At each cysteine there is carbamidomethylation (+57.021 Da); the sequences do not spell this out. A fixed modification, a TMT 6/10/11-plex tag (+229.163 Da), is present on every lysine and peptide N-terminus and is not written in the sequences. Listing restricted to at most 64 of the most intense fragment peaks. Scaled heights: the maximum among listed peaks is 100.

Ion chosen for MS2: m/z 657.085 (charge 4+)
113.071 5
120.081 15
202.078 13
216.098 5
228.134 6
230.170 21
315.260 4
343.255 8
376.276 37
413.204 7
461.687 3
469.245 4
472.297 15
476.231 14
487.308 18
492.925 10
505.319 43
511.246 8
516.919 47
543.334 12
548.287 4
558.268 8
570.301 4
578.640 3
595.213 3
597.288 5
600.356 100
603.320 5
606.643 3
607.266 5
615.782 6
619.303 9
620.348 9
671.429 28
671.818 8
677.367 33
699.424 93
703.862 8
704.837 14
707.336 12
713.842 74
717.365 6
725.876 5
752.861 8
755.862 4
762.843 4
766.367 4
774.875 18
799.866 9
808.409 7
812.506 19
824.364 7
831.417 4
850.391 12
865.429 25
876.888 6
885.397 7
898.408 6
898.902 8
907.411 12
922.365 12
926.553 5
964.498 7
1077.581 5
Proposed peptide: IEAGVINTGDPVDIVGMGDEK with a calcium ion in place of two protons (+37.947 Da) (unlocalised)
Posterior probability: 90%
Runners-up: -
Source protein: Elongation factor Tu (tuf, A0A1Z3W546)
Precursor neutral mass: 2624.311 Da
Fragment annotation:
113.071 5 unknown
120.081 15 unknown
202.078 13 unknown
216.098 5 int(NT)
228.134 6 int(IN)
230.170 21 intact tag
315.260 4 a1
343.255 8 b1
376.276 37 y1
413.204 7 unknown
461.687 3 unknown
469.245 4 unknown
472.297 15 b2
476.231 14 unknown
487.308 18 y2-H2O
492.925 10 unknown
505.319 43 y2
511.246 8 unknown
516.919 47 unknown
543.334 12 b3
548.287 4 unknown
558.268 8 unknown
570.301 4 unknown
578.640 3 unknown
595.213 3 unknown
597.288 5 unknown
600.356 100 b4
603.320 5 y3-NH3
606.643 3 unknown
607.266 5 y9-NH3++
615.782 6 y9++
619.303 9 unknown
620.348 9 y3
671.429 28 a5
671.818 8 unknown
677.367 33 y4
699.424 93 b5
703.862 8 unknown
704.837 14 y11-H2O++
707.336 12 unknown
713.842 74 y11++
717.365 6 unknown
725.876 5 unknown
752.861 8 unknown
755.862 4 unknown
762.843 4 y12-NH3++
766.367 4 unknown
774.875 18 unknown
799.866 9 y13++
808.409 7 y5
812.506 19 b6
824.364 7 unknown
831.417 4 unknown
850.391 12 y14++
865.429 25 y6
876.888 6 unknown
885.397 7 unknown
898.408 6 y15-H2O++
898.902 8 y15-NH3++
907.411 12 y15++
922.365 12 unknown
926.553 5 b7
964.498 7 y7
1077.581 5 y8

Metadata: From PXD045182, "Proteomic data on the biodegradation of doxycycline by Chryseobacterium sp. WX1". Sample: Chryseobacterium sp. P567. Sample conditions: strain: WX1; material: cells; time: 24 h; medium: doxycycline degradation medium. The enzyme used for digestion was trypsin. Fragmentation by HCD; spectra measured on Orbitrap Exploris 480.